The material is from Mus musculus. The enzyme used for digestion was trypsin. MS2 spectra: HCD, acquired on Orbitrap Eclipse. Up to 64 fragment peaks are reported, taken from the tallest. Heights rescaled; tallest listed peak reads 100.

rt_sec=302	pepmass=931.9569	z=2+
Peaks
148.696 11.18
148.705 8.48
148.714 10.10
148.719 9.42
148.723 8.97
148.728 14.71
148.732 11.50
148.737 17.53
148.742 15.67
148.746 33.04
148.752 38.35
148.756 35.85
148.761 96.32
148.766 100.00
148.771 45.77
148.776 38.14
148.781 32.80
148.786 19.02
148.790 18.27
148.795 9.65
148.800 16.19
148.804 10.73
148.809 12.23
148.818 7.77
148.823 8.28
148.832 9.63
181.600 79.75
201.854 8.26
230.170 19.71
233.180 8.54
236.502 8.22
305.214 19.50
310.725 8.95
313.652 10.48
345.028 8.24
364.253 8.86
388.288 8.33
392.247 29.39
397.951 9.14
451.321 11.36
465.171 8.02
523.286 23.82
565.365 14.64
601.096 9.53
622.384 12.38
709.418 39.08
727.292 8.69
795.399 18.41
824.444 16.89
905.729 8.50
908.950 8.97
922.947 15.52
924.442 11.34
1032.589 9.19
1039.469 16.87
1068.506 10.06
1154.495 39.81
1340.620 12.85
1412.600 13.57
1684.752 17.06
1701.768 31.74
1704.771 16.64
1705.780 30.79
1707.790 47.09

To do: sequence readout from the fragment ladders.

A neutral mass of 1861.899 Da follows from the precursor at m/z 931.9569 with charge 2+.

y ions read from the C-terminal end; the starting point is water plus a proton (19.018):
y1 451.321: +432.303 = K(+304.21)
y2 565.365: +114.044 = N
y3 622.384: +57.019 = G
y4 709.418: +87.034 = S
y5 824.444: +115.026 = D
y7 1068.506: +244.062 = a gap that fits D + E (order open)
y? 1340.620: +272.114 = an open gap
Whole peptide (MH+) minus the last y ion: 522.29 = a gap that fits A + M(+15.99), or M + S, after taking off the terminal +304.21 (order open)

The b-ion series, read from the N-terminus, with a start of 1.007 (one proton):
b1 392.247: +391.240 = S with the terminal +304.21
b2 523.286: +131.039 = M
b? 795.399: +272.113 = an open gap
b? 924.442: +129.043 = E
b? 1039.469: +115.027 = D
b? 1154.495: +115.026 = D
b? 1412.600: +258.105 = a mass that would fit E + E
Last b ion to MH+ minus water: 432.30 = K(+304.21)

Reading, N- to C-terminus: (+304.21)-SM[gap 272.113]EDDSGNK(+304.21) (unresolved stretches are given as masses).

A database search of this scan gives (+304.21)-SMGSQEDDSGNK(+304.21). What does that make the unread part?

Gap 272.113 -> GSQ (272.112)
Its calculated mass is 1861.897 Da, and the precursor gives 1861.899.

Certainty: 99%
Identified fragments:
451.321 y1 +K(+304.21)
565.365 y2 +N
622.384 y3 +G
709.418 y4 +S
824.444 y5 +D
1068.506 y7 +ED
1340.620 y10 +GSQ
392.247 b1 +(+304.21)-S
523.286 b2 +M
795.399 b5 +GSQ
924.442 b6 +E
1039.469 b7 +D
1154.495 b8 +D
1412.600 b11 +SGN
364.253 a1
922.947 precursor-H2O^2
305.214 whole tag